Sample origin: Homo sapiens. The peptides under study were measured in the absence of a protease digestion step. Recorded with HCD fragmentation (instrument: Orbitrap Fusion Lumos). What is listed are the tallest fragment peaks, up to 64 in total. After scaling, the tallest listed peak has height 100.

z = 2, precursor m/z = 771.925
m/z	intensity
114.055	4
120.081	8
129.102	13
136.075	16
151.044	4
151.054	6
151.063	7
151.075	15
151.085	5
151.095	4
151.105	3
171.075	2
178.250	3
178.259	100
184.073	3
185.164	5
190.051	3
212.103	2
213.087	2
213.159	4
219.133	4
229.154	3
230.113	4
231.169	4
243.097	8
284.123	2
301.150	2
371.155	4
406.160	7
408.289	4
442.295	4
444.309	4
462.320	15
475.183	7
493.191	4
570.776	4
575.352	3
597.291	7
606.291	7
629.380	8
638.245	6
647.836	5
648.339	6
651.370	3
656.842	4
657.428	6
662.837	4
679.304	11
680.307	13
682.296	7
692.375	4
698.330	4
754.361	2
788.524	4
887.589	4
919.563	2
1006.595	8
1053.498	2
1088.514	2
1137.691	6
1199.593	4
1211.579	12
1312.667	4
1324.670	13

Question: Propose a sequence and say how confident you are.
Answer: (+42.01)-AEYSYVKSTKLVL
ID confidence: very high, 99%
Next best: nothing close

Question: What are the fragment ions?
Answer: 136.075 imm(Y), 243.097 b2, 475.183 b4-H2O, 406.160 b3, 1137.691 y10, 648.339 b11-H2O++ isotope, 638.245 b5-H2O, 647.836 b11-H2O++, 656.842 b11++, 493.191 b4, 114.055 b1, 1199.593 b10, 887.589 y8, 788.524 y7, 213.159 y2-H2O, 1312.667 b11, 231.169 y2

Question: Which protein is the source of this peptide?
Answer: Protein FRG1 (FRG1, Q14331), residues 2 to 14.

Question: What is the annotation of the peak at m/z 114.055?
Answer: m/z 114.055: b1, the first residue (A), charge 1+.